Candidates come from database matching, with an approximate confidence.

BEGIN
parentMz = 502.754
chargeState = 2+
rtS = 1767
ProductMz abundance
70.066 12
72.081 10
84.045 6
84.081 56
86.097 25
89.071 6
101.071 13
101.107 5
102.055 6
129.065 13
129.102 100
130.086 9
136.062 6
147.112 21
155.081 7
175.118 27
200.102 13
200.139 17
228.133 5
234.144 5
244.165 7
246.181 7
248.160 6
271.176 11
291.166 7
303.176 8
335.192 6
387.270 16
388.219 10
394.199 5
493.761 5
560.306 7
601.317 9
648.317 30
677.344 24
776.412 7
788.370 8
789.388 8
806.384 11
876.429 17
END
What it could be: {"GAAQGGLDTSK": "confident"}
Calculated monoisotopic mass: 1003.4934 Da; Explained intensity: 55%; Backbone bonds with an ion: 6 of 10; Observed mass: 1003.493 Da; Residues the ladder does not order: G1-A2, G5-D8
Peaks accounted for: imm. Q-NH3 (84.045), imm. K-NH3 (84.081), imm. L/I (86.097), a2 (101.071), imm. K (101.107), b2 (129.065), y1-H2O (129.102), y1-NH3 (130.086), y1 (147.112), b3 (200.102), int. GGL (228.133), y2 (234.144), y3 (335.192), y8-H2O++ (394.199), y7 (677.344), y8-NH3 (788.370)

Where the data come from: The study's record names Macaca mulatta and Rattus norvegicus. The sample: material: dorsolateral prefrontal cortex; time: 28.6 years of age; age group: aged; extract: heat-stable fraction, total lysate (unenriched). Enzyme: trypsin. The mass spectrometer used for acquisition was Q Exactive.